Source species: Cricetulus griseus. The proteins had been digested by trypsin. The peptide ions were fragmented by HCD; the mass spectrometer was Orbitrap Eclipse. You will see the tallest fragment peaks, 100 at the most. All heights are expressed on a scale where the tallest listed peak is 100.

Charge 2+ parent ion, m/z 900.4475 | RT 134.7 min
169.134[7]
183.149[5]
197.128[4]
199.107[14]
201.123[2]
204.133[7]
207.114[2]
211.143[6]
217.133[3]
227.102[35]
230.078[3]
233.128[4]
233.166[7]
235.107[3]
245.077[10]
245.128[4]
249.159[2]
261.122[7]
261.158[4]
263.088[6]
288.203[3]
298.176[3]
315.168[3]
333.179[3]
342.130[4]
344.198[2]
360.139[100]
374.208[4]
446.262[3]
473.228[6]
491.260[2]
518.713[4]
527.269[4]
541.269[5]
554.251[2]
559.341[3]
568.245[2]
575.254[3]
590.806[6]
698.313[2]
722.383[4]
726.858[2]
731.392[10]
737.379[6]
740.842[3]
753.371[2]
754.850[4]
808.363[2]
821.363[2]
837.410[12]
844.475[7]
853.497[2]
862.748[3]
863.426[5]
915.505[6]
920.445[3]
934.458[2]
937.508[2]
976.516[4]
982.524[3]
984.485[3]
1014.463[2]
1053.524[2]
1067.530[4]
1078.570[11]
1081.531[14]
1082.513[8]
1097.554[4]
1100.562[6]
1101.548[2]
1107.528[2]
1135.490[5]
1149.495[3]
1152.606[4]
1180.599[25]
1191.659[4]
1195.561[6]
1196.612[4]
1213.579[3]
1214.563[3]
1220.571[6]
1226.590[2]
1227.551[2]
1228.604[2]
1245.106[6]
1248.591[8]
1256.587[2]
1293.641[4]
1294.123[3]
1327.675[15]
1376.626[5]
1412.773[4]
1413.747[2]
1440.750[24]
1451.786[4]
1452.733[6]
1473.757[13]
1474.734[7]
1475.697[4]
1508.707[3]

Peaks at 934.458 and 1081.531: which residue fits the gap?
The gap amounts to 147.073; the matching residue is phenylalanine (F) at residue mass 147.068.

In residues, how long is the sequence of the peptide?
Length: 15 residues.

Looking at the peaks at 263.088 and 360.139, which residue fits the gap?
gap=97.051; residue=proline (P); residue mass=97.053

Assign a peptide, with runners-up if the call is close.
1. LFGFKEDPFVFIPED: 0.99

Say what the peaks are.
233.17 = a2+; 245.08 = y2-H2O+; 261.16 = b2+; 263.09 = y2+; 342.13 = y3-H2O+; 344.20 = int PFV; 360.14 = y3+; 473.23 = y4+; 491.26 = int PFVF; 541.27 = b9++; 590.81 = b10++; 722.38 = b6+; 837.41 = b7+; 934.46 = b8+; 1081.53 = b9+; 1152.61 = a10+; 1180.60 = b10+; 1327.68 = b11+; 1440.75 = b12+

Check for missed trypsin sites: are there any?
Cleavage did not occur after K5; the total is 1.